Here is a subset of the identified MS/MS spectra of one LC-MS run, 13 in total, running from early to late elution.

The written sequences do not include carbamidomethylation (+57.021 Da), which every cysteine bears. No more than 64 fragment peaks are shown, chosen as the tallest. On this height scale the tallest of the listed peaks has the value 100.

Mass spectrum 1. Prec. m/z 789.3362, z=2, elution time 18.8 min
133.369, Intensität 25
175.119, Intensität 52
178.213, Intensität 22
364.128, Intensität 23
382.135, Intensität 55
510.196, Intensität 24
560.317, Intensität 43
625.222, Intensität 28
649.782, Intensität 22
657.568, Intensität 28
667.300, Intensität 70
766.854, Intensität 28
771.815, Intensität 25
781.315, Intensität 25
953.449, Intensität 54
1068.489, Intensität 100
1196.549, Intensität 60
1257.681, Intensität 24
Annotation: y1 +R (175.119) | y4 +EQK (560.317) | y7 +FMD (953.449) | y8 +D (1068.489) | y9 +Q (1196.549) | y10 2+ +H (667.300) | b3 +DEH (382.135) | b4 +Q (510.196) | b5 +D (625.222) | b3-H2O (364.128)
Assignment: DEHQDFMDEQKR
Estimated probability: 99%
Runners-up: none
PTMs: none; Mass error: +0.1 ppm

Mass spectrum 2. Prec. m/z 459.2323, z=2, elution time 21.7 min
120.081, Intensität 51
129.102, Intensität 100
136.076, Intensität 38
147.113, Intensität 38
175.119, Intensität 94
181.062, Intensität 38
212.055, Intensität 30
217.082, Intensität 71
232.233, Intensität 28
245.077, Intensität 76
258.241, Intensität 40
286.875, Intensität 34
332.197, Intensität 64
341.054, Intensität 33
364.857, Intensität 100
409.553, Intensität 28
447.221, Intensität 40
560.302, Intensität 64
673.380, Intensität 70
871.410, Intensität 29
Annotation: y1 +K (147.113) | y3 +GQ (332.197) | y4 +D (447.221) | y5 +L (560.302) | y6 +I (673.380) | b2 +DE (245.077) | y1-H2O (129.102) | a2 (217.082)
Assignment: DEILDGQK
Estimated probability: 99%
Runners-up: none
PTMs: none; Mass error: -0.1 ppm

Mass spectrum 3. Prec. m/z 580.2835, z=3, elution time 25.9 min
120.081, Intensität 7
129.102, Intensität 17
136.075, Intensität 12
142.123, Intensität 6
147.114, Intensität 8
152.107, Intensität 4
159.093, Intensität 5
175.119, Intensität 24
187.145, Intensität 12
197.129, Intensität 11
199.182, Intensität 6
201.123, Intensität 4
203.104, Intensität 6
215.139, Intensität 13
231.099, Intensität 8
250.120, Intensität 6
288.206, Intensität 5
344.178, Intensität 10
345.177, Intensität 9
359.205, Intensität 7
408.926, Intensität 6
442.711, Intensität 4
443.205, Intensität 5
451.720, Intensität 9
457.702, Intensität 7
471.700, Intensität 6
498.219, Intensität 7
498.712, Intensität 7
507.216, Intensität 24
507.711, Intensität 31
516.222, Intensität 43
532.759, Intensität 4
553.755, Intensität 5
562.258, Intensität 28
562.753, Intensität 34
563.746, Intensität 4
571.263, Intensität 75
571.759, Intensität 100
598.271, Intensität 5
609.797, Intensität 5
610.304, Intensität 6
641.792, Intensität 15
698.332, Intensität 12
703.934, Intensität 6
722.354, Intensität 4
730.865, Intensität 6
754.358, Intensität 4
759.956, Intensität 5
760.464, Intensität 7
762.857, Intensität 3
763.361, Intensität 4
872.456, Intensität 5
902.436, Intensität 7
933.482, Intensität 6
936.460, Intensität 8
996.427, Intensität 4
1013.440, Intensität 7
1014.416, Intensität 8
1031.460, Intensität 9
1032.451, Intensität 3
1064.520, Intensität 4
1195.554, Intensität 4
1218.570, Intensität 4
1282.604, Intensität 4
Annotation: y1 +R (175.119) | y7 (936.460) | y8 +Q (1064.520) | y8 2+ (532.759) | y9 +M (1195.554) | y9 2+ (598.271) | y10 2+ +S (641.792) | y11 2+ +L (698.332) | y12 2+ +E (762.857) | b2 +LT (215.139) | b3 +E (344.178) | y10-CH4SO 2+ (609.797) | b2-H2O (197.129) | a2 (187.145) | y10-CH4SO 2+ isotope (610.304) | y12 2+ isotope (763.361)
Assignment: LTELSMQDEELM[Oxidation]KR
Estimated probability: 98%
Runners-up: none
PTMs: oxidation on M12; Mass error: +0.5 ppm

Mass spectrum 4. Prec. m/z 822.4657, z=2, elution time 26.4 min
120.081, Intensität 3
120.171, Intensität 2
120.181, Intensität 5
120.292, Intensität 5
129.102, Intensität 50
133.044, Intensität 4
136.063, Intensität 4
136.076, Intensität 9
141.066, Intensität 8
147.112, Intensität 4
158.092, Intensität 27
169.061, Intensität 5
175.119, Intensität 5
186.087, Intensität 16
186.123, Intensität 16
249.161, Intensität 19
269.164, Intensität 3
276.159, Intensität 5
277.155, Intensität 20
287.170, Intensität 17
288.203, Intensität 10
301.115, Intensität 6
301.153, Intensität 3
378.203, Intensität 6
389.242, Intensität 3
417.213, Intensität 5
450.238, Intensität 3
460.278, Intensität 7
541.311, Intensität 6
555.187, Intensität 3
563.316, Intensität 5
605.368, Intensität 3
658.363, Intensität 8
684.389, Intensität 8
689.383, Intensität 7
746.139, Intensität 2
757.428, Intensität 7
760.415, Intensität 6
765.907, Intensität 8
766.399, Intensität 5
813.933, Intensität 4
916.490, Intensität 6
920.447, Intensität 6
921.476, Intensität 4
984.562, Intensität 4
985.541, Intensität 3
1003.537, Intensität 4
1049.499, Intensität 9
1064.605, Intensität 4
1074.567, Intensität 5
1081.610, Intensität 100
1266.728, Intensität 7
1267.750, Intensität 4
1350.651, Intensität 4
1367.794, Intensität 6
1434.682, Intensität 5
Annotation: y1 +R (175.119) | y6 (658.363) | y7 +V (757.428) | y9 +NL (984.562) | y10 +P (1081.610) | y10 2+ (541.311) | y11 2+ +K (605.368) | y12 +G (1266.728) | y13 +T (1367.794) | y13 2+ (684.389) | b2 +LY (277.155) | b3 +T (378.203) | b5 +GK (563.316) | y1-NH3 (158.092) | b4-H2O (417.213) | a2 (249.161) | int. GK (186.123) | int. TGK (287.170) | int. YTGK (450.238) | Y immonium (136.076)
Assignment: LYTGKPNLVNGLQAR
Estimated probability: 99%
Runners-up: none
PTMs: none; Mass error: +0.8 ppm

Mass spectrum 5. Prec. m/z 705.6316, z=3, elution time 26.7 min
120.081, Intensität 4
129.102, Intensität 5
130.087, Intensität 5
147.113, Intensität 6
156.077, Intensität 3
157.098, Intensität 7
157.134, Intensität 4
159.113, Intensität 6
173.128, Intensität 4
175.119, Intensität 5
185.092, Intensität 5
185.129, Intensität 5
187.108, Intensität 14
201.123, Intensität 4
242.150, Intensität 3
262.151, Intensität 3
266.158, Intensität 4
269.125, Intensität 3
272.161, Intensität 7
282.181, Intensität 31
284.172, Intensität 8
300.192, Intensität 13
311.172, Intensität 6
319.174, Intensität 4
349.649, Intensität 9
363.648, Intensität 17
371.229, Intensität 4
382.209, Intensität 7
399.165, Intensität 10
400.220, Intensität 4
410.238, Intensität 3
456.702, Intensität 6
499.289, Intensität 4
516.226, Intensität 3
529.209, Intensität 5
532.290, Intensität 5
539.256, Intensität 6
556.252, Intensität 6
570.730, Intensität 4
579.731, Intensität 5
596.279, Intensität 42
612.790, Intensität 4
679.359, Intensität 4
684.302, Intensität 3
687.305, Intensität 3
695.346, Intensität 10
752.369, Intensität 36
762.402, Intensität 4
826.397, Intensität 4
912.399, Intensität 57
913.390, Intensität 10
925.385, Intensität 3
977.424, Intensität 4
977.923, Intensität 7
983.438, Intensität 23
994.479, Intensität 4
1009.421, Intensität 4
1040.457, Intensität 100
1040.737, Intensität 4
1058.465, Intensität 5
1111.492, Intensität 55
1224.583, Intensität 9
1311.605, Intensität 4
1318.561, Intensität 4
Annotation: y1 +K (147.113) | y2 +H (284.172) | y4 +TF (532.290) | y5 +F (679.359) | y6 +M[Oxidation] (826.397) | y8 +TM (1058.465) | y10 +ME (1318.561) | y16 2+ (1009.421) | b2 +PS (185.092) | b6 2+ (363.648) | b7 2+ +A (399.165) | b9 2+ +ME (529.209) | b10 2+ +T (579.731) | y1-H2O (129.102) | y1-NH3 (130.087) | y8-CH4SO (994.479) | y8-H2O (1040.457) | y16-CH4SO 2+ (977.424) | b10-H2O 2+ (570.730) | a2 (157.098) | parent-CH4SO 3+ (684.302) | F immonium (120.081) | y16-CH4SO 2+ isotope (977.923)
Assignment: PSQM[Oxidation]EHAMETMM[Oxidation]FTFHK
Estimated probability: 90%
Runners-up: PSQM[Oxidation]EHAMETM[Oxidation]MFTFHK [10%]
The doubt is over which residue is modified.
PTMs: oxidation on M4 and oxidation on M12; Mass error: -0.0 ppm
Probably mixed in: VSLAGACGVGGYGSR, charge 2, m/z 705.84; its peaks: y1 (175.119) | b2 (187.108) | y2 (262.151) | b3 (300.192) | y3 (319.174) | b4 (371.229) | b6 (499.289) | y5 (539.256) | y6 (596.279) | y7 (695.346) | y8 (752.369) | y9 (912.399) | y10 (983.438) | y12 (1111.492) | y13 (1224.583) | y14 (1311.605)

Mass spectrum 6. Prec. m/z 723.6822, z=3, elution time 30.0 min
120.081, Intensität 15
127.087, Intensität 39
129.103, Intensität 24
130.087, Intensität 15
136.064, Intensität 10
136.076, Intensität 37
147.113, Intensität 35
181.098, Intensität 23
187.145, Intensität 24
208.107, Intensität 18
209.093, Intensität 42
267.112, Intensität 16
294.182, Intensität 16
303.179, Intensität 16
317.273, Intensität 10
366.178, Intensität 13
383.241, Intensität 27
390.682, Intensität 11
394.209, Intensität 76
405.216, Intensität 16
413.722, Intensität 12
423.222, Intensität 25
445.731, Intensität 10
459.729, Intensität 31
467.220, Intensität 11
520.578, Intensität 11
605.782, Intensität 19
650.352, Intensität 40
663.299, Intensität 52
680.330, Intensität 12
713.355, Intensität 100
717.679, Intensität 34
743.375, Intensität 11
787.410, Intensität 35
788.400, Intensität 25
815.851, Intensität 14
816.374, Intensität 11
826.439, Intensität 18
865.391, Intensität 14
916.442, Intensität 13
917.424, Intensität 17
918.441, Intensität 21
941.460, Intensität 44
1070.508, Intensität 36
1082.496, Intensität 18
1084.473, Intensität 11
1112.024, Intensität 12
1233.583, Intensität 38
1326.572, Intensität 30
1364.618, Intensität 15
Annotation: y1 +K (147.113) | y3 +HV (383.241) | y6 +SQD (713.355) | y7 +I (826.439) | y7 2+ (413.722) | y8 +D (941.460) | y9 +E (1070.508) | y10 +Y (1233.583) | y11 +M (1364.618) | y13 2+ +EH (815.851) | y14 2+ +V (865.391) | y1-H2O (129.103) | y1-NH3 (130.087) | y7-NH3 2+ (405.216) | b2-H2O (208.107) | b2-NH3 (209.093) | b4-NH3 (423.222) | b6-H2O (650.352) | b7-H2O (787.410) | b7-NH3 (788.400) | b7-H2O 2+ (394.209) | b8-H2O (918.441) | b8-H2O 2+ (459.729) | b9-NH3 (1082.496) | b10-H2O 2+ (605.782) | b11-NH3 (1326.572) | b11-H2O 2+ (663.299) | parent-H2O 3+ (717.679) | int. VEH (366.178) | int. TVEH (467.220) | Y immonium (136.076)
Assignment: QPLTVEHMYEDISQDHVK
Estimated probability: 99%
Runners-up: none
PTMs: none; Mass error: +1.8 ppm

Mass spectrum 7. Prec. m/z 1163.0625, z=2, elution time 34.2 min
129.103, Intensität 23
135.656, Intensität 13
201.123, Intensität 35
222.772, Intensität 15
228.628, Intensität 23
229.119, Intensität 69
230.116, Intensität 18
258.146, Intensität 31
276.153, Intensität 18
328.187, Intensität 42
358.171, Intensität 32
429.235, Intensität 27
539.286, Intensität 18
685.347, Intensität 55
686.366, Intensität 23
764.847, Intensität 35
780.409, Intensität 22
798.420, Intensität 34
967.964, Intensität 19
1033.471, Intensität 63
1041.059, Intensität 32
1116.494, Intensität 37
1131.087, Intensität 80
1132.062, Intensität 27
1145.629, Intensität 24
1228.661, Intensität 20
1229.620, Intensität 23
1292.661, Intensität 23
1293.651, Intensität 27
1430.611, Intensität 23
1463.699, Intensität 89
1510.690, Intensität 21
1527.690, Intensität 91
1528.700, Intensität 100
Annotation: y2 +EK (276.153) | y9 (1033.471) | y13 (1527.690) | b2 +DL (229.119) | b3 +V (328.187) | b4 +T (429.235) | b6 +QQ (685.347) | b7 +L (798.420) | b10 +PHL (1145.629) | b11 +M[Oxidation] (1292.661) | y1-H2O (129.103) | y2-H2O (258.146) | y10-CH4SO (1116.494) | y13-CH4SO (1463.699) | y13-NH3 (1510.690) | b5-H2O (539.286) | b11-CH4SO (1228.661) | b12-H2O 2+ (686.366) | a2 (201.123) | int. TQQ (358.171) | y13 isotope (1528.700)
Assignment: DLVTQQLPHLM[Oxidation]PSNCGLEEK
Estimated probability: 90%
Runners-up: none
PTMs: oxidation on M11; Mass error: -1.6 ppm

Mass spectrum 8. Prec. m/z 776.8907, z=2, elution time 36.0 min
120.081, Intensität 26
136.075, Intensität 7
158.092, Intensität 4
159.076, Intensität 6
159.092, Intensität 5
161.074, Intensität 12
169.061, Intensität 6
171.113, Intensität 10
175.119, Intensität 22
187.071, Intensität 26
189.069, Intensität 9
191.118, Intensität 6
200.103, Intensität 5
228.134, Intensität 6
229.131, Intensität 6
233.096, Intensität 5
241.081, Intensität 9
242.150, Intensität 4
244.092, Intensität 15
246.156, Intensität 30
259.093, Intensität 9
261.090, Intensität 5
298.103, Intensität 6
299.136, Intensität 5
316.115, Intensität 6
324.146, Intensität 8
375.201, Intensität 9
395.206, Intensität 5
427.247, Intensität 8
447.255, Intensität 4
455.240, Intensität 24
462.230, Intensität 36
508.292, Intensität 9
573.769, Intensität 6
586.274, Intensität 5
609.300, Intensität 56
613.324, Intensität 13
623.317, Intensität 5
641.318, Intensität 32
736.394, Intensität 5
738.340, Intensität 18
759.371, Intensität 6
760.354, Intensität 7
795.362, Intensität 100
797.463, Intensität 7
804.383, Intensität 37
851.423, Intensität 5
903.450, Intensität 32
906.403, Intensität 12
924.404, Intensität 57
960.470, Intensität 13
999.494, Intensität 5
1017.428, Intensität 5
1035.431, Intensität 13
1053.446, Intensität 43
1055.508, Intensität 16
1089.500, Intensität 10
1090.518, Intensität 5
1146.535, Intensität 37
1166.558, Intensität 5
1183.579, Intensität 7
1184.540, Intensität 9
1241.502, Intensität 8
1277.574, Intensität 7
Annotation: y1 +R (175.119) | y3 +GY (395.206) | y4 +L (508.292) | y5 +D (623.317) | y6 +L (736.394) | y7 +D (851.423) | y9 +GF (1055.508) | y10 +Q (1183.579) | b2 +VA (171.113) | b3 +A (242.150) | y1-NH3 (158.092) | y10-NH3 (1166.558) | F immonium (120.081) | Y immonium (136.075)
Assignment: VAAQQGFDLDLGYR
Estimated probability: 90%
Runners-up: none
PTMs: none; Mass error: -0.8 ppm
Probably mixed in: AFVHWYVGEGMEEGEFSEAR, charge 3, m/z 777.34; its peaks: y2 (246.156) | y3 (375.201) | b4 (455.240) | y4 (462.230) | y5 (609.300) | b5 (641.318) | y6 (738.340) | y7 (795.362) | b6 (804.383) | b7 (903.450) | y8 (924.404) | b8 (960.470) | y9 (1053.446) | b10 (1146.535) | b11 (1277.574)

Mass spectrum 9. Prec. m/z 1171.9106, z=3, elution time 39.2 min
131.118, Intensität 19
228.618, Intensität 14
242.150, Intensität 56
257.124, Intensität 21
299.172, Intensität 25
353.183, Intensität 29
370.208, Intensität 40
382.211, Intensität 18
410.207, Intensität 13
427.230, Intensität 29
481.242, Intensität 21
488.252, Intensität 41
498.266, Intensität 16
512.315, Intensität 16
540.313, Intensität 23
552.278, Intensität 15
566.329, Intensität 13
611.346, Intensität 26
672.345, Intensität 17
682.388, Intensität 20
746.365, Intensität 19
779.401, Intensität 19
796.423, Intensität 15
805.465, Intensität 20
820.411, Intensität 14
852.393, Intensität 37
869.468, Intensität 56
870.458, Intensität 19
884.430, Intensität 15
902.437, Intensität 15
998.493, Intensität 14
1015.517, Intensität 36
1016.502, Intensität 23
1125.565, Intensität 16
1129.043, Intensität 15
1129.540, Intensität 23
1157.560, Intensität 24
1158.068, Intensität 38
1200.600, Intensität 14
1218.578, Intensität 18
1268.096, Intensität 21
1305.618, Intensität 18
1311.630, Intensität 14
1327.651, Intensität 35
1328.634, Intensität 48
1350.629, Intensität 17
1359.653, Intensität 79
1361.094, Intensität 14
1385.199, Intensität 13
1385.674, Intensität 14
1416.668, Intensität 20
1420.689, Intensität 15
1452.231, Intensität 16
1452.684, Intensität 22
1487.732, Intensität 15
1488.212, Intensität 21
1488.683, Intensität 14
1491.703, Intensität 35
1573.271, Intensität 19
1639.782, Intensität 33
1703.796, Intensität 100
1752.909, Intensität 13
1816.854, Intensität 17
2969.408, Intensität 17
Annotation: y4 (488.252) | y8 (869.468) | y11 +YAD (1218.578) | y12 +S (1305.618) | y13 +W (1491.703) | y13 2+ (746.365) | y15 +PD (1703.796) | y15 2+ (852.393) | y16 +L (1816.854) | y20 2+ (1129.043) | y21 2+ +G (1157.560) | y25 2+ (1359.653) | y26 2+ +N (1416.668) | b2 +LQ (242.150) | b3 +Q (370.208) | b4 +G (427.230) | b5 +L (540.313) | b6 +A (611.346) | b7 +A (682.388) | b8 +N (796.423) | b12 (1200.600) | y8-CH4SO (805.465) | y15-CH4SO (1639.782) | y21-CH4SO 2+ (1125.565) | y25-CH4SO 2+ (1327.651) | y25-H2O 2+ (1350.629) | b3-NH3 (353.183) | b4-NH3 (410.207) | b8-NH3 (779.401) | b27-H2O 2+ (1420.689) | a5 (512.315) | int. QQ (257.124) | int. QGL (299.172) | y20 2+ isotope (1129.540) | y21 2+ isotope (1158.068)
Assignment: LQQGLAANPSGYGPLTELPDWSYADGRPAPPM[Oxidation]K
Estimated probability: 99%
Runners-up: none
PTMs: oxidation on M32; Mass error: +1.9 ppm

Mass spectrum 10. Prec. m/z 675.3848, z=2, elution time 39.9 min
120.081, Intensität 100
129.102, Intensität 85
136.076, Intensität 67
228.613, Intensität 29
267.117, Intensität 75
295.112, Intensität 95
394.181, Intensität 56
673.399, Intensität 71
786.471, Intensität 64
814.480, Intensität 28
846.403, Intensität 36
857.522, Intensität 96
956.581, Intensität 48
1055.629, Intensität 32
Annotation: y6 (673.399) | y7 +I (786.471) | y8 +A (857.522) | y9 +V (956.581) | b2 +MY (295.112) | b3 +V (394.181) | a2 (267.117) | Y immonium (136.076)
Assignment: MYVVAIITGQVR
Estimated probability: 90%
Runners-up: none
PTMs: none; Mass error: +1.0 ppm

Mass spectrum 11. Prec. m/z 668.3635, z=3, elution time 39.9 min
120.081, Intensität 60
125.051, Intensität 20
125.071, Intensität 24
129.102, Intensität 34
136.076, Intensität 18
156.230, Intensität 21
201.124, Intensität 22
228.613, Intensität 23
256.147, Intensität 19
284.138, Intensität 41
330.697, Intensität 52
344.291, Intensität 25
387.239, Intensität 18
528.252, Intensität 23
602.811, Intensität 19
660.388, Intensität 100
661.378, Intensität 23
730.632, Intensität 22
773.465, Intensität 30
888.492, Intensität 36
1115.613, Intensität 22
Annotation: y5 (660.388) | y5 2+ (330.697) | y6 +L (773.465) | y6 2+ (387.239) | y7 +D (888.492) | y9 +NL (1115.613) | int. PW-CO (256.147) | int. PW (284.138) | Y immonium (136.076)
Assignment: GAVPWYTINLDLPPYKR
Estimated probability: 90%
Runners-up: none
PTMs: none; Mass error: +0.5 ppm

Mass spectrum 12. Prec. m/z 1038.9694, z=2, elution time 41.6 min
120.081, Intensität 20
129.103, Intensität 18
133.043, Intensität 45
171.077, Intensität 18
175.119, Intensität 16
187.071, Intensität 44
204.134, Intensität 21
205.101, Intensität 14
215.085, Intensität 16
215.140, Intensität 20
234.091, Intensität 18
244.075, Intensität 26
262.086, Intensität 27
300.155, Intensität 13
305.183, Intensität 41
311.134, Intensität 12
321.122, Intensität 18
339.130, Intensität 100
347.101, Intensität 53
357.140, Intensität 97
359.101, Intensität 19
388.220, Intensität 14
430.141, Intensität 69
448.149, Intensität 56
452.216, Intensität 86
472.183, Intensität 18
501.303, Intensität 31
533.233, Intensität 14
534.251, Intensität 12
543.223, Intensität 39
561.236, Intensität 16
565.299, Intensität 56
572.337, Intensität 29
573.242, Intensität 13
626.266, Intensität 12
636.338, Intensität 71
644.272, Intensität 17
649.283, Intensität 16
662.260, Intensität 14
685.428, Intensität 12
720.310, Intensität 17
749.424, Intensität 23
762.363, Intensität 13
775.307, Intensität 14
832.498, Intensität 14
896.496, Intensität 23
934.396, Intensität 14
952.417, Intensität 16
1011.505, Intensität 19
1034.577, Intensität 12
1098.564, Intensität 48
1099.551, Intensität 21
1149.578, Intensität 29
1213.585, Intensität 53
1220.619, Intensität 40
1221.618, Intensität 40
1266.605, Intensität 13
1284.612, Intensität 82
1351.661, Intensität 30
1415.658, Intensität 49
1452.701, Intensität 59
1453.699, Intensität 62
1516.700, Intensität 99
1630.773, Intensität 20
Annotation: y2 +GK (204.134) | y3 +T (305.183) | y4 +M[Oxidation] (452.216) | y5 +L (565.299) | y6 +A (636.338) | y7 +L (749.424) | y8 +F (896.496) | y9 +D (1011.505) | y10 +S (1098.564) | y11 +D (1213.585) | y12 +A (1284.612) | y13 +M (1415.658) | y14 +T (1516.700) | b2 +AD (187.071) | b3 +C (347.101) | b4 +T (448.149) | b5 +I (561.236) | y1-H2O (129.103) | y4-CH4SO (388.220) | y5-CH4SO (501.303) | y6-CH4SO (572.337) | y7-CH4SO (685.428) | y11-CH4SO (1149.578) | y12-CH4SO (1220.619) | y12-H2O (1266.605) | y13-CH4SO (1351.661) | y14-CH4SO (1452.701) | b4-H2O (430.141) | b5-H2O (543.223) | b6-H2O (644.272) | b7-H2O (775.307) | int. TI (215.140) | int. CT-CO (234.091) | int. CT-H2O (244.075) | int. CT (262.086) | F immonium (120.081) | C(cam) immonium (133.043) | y12-CH4SO isotope (1221.618) | y14-CH4SO isotope (1453.699)
Assignment: ADCTITMADSDFLALM[Oxidation]TGK
Estimated probability: 99%
Runners-up: none
PTMs: oxidation on M16; Mass error: +1.4 ppm

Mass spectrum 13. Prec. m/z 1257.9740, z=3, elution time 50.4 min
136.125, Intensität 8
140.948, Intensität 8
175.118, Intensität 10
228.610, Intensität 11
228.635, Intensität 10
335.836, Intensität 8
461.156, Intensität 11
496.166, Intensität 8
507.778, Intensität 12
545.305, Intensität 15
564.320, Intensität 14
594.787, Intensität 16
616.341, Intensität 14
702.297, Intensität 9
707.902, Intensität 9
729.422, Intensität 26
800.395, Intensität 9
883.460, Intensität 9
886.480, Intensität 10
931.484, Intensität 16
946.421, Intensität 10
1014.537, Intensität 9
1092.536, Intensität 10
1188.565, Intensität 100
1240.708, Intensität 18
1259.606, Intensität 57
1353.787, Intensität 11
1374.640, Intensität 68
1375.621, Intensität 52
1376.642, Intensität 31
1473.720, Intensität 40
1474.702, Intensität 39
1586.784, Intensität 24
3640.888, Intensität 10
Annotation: y1 +R (175.118) | y4 +QEL (545.305) | y5 +A (616.341) | y6 +L (729.422) | y8 +SD (931.484) | y10 +PC (1188.565) | y10 2+ (594.787) | y11 +A (1259.606) | y12 +D (1374.640) | y13 +V (1473.720) | y14 +L (1586.784) | b9 (1014.537) | b9 2+ (507.778) | b10 2+ +I (564.320) | b11 +L (1240.708) | b12 +L (1353.787) | b8-H2O (883.460)
Assignment: QLKEDLSSIILLSEEDLQMLVDAPCSDLAQELR
Estimated probability: 90%
Runners-up: none
PTMs: only the fixed ones; Mass error: +1.2 ppm

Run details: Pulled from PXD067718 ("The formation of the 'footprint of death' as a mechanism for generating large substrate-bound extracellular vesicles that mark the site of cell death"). The sample was taken from Homo sapiens. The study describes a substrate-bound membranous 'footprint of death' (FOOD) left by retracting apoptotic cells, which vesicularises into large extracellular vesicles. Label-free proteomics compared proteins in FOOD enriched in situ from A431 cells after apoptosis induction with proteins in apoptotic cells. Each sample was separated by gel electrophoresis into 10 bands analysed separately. The sample: strain: A431; treatment: BH3-mimetic cocktail (ABT-737 plus S63845); dose: 2.5 µM ABT-737, 0.5 µM S63845. Enzyme: trypsin. Peptides were fragmented with HCD and the spectra were recorded on Orbitrap Eclipse.